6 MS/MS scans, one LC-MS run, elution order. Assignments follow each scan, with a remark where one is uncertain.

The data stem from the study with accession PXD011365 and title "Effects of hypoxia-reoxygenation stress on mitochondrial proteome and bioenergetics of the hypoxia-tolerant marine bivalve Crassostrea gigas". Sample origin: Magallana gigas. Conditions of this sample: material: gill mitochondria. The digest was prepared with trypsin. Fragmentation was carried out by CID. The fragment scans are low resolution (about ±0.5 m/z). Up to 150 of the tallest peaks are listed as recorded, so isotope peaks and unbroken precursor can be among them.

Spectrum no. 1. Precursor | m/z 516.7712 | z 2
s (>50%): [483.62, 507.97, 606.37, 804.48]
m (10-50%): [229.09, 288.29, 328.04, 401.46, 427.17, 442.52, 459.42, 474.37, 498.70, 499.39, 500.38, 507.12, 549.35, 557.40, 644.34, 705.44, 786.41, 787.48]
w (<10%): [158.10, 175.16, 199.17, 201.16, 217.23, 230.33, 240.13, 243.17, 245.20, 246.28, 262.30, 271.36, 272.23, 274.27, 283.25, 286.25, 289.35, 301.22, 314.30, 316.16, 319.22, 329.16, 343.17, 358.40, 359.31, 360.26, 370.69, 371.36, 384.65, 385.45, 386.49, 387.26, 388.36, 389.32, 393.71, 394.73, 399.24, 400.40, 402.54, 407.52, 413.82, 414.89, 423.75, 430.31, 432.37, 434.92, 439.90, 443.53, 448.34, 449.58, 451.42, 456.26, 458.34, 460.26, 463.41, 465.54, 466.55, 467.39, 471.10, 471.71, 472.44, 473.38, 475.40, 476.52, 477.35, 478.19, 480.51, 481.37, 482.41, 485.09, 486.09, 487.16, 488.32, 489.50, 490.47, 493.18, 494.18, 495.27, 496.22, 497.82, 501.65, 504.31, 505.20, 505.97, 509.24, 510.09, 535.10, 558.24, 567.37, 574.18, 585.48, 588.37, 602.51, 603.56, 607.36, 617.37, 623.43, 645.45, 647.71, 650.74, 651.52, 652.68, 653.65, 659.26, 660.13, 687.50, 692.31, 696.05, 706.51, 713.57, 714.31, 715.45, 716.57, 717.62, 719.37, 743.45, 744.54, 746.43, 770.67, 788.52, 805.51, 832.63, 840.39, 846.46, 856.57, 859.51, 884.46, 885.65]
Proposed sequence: VEVVGTEGSR - 99%
Modifications: none
Mass error: +3.0 ppm
Explained intensity: 34%
Measured neutral mass: 1031.528 Da
Ions assigned: 175.16 is y1, 201.16 is a2, 229.09 is b2, 245.20 is y2-NH3, 262.30 is y2, 319.22 is y3, 427.17 is b4, 448.34 is y4, 507.97 is precursor-H2O 2+, 549.35 is y5, 557.40 is a6, 567.37 is b6-H2O, 588.37 is y6-H2O, 606.37 is y6, 607.36 is y6 13C, 705.44 is y7, 706.51 is y7 13C, 786.41 is y8-H2O, 804.48 is y8, 805.51 is y8 13C

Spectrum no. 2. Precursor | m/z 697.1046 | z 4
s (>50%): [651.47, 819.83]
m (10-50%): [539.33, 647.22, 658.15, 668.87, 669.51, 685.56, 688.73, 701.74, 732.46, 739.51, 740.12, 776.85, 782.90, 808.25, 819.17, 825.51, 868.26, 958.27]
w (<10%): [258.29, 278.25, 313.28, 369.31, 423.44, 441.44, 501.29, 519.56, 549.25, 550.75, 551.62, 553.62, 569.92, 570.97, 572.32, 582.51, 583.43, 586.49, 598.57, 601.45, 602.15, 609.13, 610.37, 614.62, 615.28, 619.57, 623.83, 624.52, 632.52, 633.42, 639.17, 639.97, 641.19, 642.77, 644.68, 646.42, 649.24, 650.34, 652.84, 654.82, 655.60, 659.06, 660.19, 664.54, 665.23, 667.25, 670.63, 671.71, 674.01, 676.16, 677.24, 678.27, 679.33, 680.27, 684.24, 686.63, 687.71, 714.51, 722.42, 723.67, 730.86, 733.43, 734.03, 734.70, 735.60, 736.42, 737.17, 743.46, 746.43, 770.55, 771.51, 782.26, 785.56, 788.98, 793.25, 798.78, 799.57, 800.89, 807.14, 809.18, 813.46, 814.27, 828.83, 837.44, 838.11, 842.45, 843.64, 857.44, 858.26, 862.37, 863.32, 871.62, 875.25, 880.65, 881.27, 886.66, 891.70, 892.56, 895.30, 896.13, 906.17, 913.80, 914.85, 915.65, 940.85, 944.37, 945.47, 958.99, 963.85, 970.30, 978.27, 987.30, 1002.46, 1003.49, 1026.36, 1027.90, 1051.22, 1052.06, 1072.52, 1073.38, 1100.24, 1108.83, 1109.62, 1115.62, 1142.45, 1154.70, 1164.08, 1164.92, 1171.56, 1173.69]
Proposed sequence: LAKQEDWSNVHYLTRPDLSQQEK - 99%
Modifications: none
Mass error: +2.2 ppm
Explained intensity: 32%
Measured neutral mass: 2784.389 Da
Ions assigned: 441.44 is b4, 539.33 is y13 3+, 572.32 is y14 3+, 639.17 is y16 3+, 647.22 is b16 3+, 658.15 is y11 2+, 685.56 is b6 or b17 3+, 732.46 is y6, 733.43 is y6 13C, 739.51 is y12 2+, 808.25 is y13 2+, 825.51 is y20 3+, 868.26 is y21 3+, 871.62 is b7, 880.65 is b22 3+, 914.85 is y15 2+, 958.27 is y16 2+, 1072.52 is b9, 1073.38 is b9 13C, 1171.56 is b10

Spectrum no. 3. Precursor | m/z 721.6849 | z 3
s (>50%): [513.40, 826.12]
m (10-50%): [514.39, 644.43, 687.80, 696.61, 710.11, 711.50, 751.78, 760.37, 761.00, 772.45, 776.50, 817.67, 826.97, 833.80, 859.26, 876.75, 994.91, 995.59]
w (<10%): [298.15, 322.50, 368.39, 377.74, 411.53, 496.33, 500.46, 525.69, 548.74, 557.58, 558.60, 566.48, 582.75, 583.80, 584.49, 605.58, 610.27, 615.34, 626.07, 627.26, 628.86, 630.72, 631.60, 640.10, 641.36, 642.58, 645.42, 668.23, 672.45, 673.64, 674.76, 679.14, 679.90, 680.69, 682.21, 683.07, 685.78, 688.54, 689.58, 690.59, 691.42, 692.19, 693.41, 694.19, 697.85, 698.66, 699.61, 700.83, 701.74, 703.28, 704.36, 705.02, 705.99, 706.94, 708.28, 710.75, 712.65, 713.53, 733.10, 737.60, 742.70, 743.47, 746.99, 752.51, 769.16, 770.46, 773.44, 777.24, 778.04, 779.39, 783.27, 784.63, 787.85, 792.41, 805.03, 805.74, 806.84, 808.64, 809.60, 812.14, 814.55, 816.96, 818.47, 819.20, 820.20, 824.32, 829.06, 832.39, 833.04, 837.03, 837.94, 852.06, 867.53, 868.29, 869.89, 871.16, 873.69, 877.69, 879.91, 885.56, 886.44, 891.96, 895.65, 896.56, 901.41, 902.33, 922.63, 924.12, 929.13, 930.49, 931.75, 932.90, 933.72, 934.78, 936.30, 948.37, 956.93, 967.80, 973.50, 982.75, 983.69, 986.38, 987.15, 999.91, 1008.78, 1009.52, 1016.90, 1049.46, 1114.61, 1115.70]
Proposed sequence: NHPFNPDNLDNLQMPLQR - 99%
Modifications: none
Mass error: +0.1 ppm
Explained intensity: 36%
Measured neutral mass: 2162.033 Da
Ions assigned: 513.40 is y4, 514.39 is y4 13C, 644.43 is y5, 645.42 is y5 13C, 696.61 is b12 2+, 760.37 is b13 2+, 772.45 is y6, 773.44 is y6 13C, 816.96 is b14-H2O 2+, 826.12 is b14 2+, 885.56 is y7, 886.44 is y7 13C, 994.91 is b17 2+, 1114.61 is y9, 1115.70 is y9 13C

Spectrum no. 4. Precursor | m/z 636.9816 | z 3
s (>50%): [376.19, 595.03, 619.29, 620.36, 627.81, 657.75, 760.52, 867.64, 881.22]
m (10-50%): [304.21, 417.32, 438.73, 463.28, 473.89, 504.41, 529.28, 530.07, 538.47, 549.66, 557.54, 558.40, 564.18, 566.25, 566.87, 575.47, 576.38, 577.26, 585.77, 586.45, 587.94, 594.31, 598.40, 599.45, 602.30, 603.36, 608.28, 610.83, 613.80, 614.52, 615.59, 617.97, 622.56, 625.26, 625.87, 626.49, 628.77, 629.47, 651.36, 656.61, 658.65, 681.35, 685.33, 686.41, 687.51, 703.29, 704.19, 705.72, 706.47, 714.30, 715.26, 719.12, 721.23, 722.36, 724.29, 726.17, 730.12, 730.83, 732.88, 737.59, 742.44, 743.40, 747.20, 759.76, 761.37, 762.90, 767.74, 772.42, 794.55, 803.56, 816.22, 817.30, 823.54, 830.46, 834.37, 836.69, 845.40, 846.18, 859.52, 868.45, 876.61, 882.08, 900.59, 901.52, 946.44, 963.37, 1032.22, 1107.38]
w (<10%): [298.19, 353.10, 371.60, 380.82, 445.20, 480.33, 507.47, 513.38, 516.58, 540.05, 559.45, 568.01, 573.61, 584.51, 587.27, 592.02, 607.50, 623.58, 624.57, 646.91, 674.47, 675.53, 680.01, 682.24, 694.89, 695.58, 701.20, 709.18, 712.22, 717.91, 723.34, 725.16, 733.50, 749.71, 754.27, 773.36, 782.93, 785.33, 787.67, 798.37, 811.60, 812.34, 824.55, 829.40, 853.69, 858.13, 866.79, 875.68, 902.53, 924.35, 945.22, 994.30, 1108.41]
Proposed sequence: DSNQYLLESVQQSLER - 99%
Modifications: none
Mass error: +0.3 ppm
Explained intensity: 17%
Measured neutral mass: 1907.923 Da
Ions assigned: 304.21 is y2, 417.32 is y3, 445.20 is b4, 504.41 is y4, 538.47 is y9 2+, 575.47 is b10 2+, 595.03 is y10 2+, 608.28 is b5, 721.23 is b6, 722.36 is b6 13C, 747.20 is b13 2+, 760.52 is y6, 761.37 is y6 13C, 794.55 is b14-H2O 2+, 803.56 is b14 2+, 834.37 is b7, 859.52 is y7

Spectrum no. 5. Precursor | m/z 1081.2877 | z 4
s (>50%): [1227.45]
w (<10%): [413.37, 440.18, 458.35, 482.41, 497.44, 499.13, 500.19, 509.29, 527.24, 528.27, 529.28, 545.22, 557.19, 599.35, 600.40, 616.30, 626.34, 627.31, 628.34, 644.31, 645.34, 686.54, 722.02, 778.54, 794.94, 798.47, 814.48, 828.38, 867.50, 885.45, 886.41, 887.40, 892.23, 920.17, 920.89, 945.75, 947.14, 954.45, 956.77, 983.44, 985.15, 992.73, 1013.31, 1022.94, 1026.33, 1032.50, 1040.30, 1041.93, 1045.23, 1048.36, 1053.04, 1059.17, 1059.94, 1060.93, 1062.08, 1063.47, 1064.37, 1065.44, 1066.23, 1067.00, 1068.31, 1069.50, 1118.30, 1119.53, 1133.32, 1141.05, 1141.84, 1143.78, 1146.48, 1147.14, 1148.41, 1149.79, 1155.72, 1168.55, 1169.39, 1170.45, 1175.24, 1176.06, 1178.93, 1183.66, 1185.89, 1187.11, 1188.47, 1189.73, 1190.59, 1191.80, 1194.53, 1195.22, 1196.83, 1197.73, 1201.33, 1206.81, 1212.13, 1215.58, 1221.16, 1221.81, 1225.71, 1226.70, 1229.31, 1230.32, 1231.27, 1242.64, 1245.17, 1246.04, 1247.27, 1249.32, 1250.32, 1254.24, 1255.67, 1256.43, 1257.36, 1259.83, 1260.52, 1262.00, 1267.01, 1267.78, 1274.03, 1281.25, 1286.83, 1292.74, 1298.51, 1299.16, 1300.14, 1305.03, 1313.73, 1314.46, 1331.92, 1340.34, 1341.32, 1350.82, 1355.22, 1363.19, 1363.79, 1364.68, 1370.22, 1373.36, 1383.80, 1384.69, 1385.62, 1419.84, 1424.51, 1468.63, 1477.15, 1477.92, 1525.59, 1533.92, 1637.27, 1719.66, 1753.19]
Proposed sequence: WSGVDVPGSPFQINIVDTQQELEQVLHDASFAQSSVTHR - 60% / none of these - 40%
Measured neutral mass: 4321.122 Da
Ions assigned: 644.31 is b6, 645.34 is b6 13C, 1221.16 is y33-H2O 3+, 1298.51 is y35 3+

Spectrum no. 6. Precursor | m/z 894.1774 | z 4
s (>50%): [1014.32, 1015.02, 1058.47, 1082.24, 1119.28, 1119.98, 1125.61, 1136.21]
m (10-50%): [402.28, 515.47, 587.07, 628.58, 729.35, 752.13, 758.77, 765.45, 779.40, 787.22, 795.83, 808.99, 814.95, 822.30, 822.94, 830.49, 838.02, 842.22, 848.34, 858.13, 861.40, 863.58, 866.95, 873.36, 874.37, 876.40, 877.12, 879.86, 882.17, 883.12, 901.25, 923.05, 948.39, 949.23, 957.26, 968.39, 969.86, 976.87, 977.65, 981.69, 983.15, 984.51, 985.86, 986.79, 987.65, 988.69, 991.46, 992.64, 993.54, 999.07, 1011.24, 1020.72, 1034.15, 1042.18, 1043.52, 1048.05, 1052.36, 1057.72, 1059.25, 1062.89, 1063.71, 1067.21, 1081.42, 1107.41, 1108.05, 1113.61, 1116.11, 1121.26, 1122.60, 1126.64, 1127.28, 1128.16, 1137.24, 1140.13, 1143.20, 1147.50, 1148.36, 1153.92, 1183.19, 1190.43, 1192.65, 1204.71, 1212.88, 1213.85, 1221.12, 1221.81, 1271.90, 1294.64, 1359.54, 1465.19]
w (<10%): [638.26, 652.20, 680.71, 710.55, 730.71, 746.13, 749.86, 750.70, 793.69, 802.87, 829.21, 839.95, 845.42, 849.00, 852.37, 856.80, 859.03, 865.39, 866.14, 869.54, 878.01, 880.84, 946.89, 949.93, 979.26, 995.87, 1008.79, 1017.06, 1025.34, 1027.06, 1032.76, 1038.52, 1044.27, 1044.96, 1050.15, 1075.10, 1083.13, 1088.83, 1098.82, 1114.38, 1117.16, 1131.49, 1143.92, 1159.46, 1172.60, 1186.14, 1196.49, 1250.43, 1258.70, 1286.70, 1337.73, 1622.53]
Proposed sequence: TVGEASQEVMTGIGETADDMDRMYQETLLALAK - 99%
Modifications: none
Mass error: +3.4 ppm
Explained intensity: 22%
Measured neutral mass: 3572.680 Da
Ions assigned: 402.28 is y4, 515.47 is y5, 638.26 is y16 3+, 729.35 is y7, 795.83 is b16 2+, 901.25 is b9, 957.26 is y16 2+, 992.64 is y17 2+, 1014.32 is b10-H2O, 1107.41 is y19 2+, 1125.61 is y31 3+, 1136.21 is y20 2+, 1147.50 is b22 2+, 1190.43 is b12, 1192.65 is y21 2+, 1212.88 is b23 2+, 1221.12 is y22 2+, 1294.64 is b24 2+